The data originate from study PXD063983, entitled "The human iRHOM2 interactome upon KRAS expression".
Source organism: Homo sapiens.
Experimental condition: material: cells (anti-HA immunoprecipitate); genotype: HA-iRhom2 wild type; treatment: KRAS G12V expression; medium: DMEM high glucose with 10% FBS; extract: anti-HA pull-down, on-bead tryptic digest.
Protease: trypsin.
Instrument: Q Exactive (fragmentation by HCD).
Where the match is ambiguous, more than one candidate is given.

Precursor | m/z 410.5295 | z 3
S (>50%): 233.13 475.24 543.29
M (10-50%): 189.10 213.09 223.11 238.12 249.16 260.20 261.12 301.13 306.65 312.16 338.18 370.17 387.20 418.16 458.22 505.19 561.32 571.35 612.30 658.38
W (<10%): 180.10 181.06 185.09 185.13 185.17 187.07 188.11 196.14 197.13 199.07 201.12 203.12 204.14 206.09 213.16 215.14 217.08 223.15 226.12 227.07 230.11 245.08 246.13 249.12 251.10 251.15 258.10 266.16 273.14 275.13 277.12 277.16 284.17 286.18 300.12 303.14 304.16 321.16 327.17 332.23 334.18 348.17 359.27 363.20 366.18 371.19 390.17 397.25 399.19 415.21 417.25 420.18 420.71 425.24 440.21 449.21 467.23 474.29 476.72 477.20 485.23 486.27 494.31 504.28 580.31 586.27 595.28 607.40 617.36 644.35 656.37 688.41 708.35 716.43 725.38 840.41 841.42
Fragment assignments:
mz,ion
338.18,y2
475.24,y3
238.12,y3 2+
612.30,y4
306.65,y4 2+
725.38,y5
363.20,y5 2+
840.41,y6
420.71,y6 2+
485.23,y7 2+
261.12,b2
390.17,b3
505.19,b4
321.16,y2-NH3
458.22,y3-NH3
595.28,y4-NH3
708.35,y5-NH3
233.13,a2
477.20,a4
366.18,internal-DIH
Interpretation: [Delta:H(2)C(2)]-SFEDIHHYR (confidence 0.85); else other (confidence 0.15)
Monoisotopic mass: 1228.5625 Da | Precursor mass error: +3.4 ppm | Explained intensity: 40% | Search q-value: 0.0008